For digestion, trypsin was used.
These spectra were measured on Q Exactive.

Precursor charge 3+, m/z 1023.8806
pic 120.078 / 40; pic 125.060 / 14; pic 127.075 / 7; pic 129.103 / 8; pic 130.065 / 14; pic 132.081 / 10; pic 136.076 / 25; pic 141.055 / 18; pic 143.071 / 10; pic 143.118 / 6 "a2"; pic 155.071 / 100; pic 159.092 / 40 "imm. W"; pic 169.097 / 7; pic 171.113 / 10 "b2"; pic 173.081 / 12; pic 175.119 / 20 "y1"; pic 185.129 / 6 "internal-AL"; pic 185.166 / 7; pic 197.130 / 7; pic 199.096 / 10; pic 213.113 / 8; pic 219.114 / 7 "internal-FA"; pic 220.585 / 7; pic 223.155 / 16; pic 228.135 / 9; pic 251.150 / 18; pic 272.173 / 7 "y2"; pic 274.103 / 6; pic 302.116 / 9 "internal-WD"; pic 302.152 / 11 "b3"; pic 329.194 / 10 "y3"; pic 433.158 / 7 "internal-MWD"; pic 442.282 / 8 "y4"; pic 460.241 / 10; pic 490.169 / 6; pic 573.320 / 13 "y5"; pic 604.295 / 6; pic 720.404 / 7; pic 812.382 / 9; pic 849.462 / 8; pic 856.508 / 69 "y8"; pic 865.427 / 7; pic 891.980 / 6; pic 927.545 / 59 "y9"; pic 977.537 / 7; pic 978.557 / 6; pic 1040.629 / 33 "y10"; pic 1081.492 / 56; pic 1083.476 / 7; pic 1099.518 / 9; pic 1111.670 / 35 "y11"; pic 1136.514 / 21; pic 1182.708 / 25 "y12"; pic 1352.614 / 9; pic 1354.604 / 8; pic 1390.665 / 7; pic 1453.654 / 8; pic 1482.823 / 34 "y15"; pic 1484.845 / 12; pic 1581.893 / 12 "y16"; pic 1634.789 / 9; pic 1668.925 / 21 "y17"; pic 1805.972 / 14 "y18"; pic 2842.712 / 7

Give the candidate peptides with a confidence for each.
1. LGMWDFAGSTVVHSVGGWAALAGILMLGPR (high)